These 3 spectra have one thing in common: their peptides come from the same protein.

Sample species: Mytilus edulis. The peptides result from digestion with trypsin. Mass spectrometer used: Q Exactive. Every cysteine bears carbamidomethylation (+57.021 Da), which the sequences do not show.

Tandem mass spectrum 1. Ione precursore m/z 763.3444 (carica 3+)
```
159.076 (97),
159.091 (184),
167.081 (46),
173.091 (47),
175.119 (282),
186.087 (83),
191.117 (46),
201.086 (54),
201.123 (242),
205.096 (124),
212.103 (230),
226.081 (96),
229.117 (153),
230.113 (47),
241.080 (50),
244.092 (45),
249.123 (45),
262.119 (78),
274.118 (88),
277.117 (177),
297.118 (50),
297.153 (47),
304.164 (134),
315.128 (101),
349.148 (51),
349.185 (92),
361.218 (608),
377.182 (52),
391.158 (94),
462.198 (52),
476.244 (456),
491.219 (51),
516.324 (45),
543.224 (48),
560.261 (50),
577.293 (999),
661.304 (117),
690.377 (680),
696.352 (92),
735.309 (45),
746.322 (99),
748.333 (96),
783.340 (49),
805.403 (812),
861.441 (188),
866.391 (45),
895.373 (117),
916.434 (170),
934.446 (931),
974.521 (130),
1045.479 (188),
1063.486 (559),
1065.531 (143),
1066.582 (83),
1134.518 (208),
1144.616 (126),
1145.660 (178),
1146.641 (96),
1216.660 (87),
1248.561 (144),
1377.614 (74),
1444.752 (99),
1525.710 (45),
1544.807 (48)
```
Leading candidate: ASAFNSWFENAEEDLTDSVR - 99%
Peak labels:
| m/z | ion |
|---|---|
| 159.08 | b2 |
| 159.09 | Imm-W |
| 173.09 | int AE-CO |
| 175.12 | y1 |
| 186.09 | int NA |
| 201.09 | int AE |
| 201.12 | int DL-CO |
| 212.10 | b3-H2O |
| 226.08 | int EN-H2O |
| 229.12 | int DL |
| 230.11 | b3 |
| 244.09 | int EN |
| 249.12 | int FE-CO |
| 262.12 | int FN |
| 274.12 | int SW |
| 277.12 | int FE |
| 297.12 | int ENA-H2O |
| 315.13 | int ENA |
| 349.15 | int FNS |
| 349.19 | a4 |
| 361.22 | y3 |
| 377.18 | b4 |
| 391.16 | int FEN |
| 462.20 | int FENA |
| 476.24 | y4 |
| 491.22 | b5 |
| 560.26 | y5-NH3 |
| 577.29 | y5 |
| 690.38 | y6 |
| 746.32 | b7-H2O |
| 805.40 | y7 |
| 916.43 | y8-H2O |
| 934.45 | y8 |
| 1045.48 | y9-H2O |
| 1063.49 | y9 |
| 1134.52 | y10 |
| 1248.56 | y11 |
| 1377.61 | y12 |

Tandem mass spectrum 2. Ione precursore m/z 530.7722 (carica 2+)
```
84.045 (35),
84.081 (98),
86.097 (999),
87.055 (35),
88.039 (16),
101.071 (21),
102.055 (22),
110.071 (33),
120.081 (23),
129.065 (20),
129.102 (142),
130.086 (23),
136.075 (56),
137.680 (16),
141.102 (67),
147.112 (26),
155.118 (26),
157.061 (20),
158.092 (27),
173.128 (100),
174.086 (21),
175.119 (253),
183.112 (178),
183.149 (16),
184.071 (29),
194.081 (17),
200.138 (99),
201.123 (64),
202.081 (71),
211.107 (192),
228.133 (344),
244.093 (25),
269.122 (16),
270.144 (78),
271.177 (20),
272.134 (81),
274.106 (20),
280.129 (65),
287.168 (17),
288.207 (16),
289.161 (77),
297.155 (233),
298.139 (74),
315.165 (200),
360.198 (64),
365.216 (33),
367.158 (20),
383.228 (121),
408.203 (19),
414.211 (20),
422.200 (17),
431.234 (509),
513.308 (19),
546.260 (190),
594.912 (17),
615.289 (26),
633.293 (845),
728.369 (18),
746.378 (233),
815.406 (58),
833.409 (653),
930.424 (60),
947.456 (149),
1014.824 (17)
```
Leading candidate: LNSLSDAANR - 99%
Peak labels:
| m/z | ion |
|---|---|
| 86.10 | Imm-L/I |
| 87.06 | Imm-N |
| 88.04 | Imm-D |
| 158.09 | y1-NH3 |
| 173.13 | int SL-CO |
| 174.09 | int NS-CO |
| 175.12 | y1 |
| 183.11 | int SL-H2O |
| 184.07 | int NS-H2O |
| 200.14 | a2 |
| 201.12 | int SL |
| 202.08 | int NS |
| 211.11 | b2-NH3 |
| 228.13 | b2 |
| 272.13 | y2-NH3 |
| 287.17 | a3 |
| 289.16 | y2 |
| 297.16 | b3-H2O |
| 298.14 | b3-NH3 |
| 315.17 | b3 |
| 360.20 | y3 |
| 408.20 | y8-H2O^2+ |
| 414.21 | y4-NH3 |
| 431.23 | y4 |
| 546.26 | y5 |
| 615.29 | y6-H2O |
| 633.29 | y6 |
| 728.37 | y7-H2O |
| 746.38 | y7 |
| 815.41 | y8-H2O |
| 833.41 | y8 |
| 930.42 | y9-NH3 |
| 947.46 | y9 |

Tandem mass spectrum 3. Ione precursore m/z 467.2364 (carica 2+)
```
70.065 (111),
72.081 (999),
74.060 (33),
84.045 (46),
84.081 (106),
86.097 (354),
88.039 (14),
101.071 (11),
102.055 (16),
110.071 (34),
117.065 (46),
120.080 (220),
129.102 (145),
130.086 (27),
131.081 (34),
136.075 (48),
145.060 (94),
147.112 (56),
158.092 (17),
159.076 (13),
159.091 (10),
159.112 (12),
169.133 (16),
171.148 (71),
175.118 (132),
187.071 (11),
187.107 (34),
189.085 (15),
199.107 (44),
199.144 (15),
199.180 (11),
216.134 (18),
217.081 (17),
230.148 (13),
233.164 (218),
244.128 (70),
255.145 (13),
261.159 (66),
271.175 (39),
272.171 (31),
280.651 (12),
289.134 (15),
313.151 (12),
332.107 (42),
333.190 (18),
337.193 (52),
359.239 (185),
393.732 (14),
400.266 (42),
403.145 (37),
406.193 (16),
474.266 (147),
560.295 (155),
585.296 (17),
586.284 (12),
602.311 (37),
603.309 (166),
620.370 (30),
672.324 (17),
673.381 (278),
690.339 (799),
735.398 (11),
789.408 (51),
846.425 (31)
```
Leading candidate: SGVSEDALR - 99%
Peak labels:
| m/z | ion |
|---|---|
| 72.08 | Imm-V |
| 84.05 | Imm-E-H2O |
| 86.10 | Imm-L/I |
| 88.04 | Imm-D |
| 102.06 | Imm-E |
| 117.07 | a2 |
| 145.06 | b2 |
| 158.09 | y1-NH3 |
| 159.08 | int DA-CO |
| 159.11 | int VS-CO |
| 175.12 | y1 |
| 187.07 | int DA |
| 187.11 | int VS |
| 189.09 | int SE-CO |
| 216.13 | a3 |
| 217.08 | int SE |
| 244.13 | b3 |
| 271.18 | y2-NH3 |
| 313.15 | b4-H2O |
| 332.11 | int SED |
| 359.24 | y3 |
| 403.15 | int SEDA |
| 474.27 | y4 |
| 585.30 | y5-H2O |
| 586.28 | y5-NH3 |
| 603.31 | y5 |
| 672.32 | y6-H2O |
| 690.34 | y6 |
| 789.41 | y7 |
| 846.43 | y8 |

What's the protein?
SPTA (MEDL_68699, A0A8S3VPR9).

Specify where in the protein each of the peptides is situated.
LNSLSDAANR (22-31), ASAFNSWFENAEEDLTDSVR (164-183), SGVSEDALR (361-369).

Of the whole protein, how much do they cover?
39 of 515 residues covered (8%).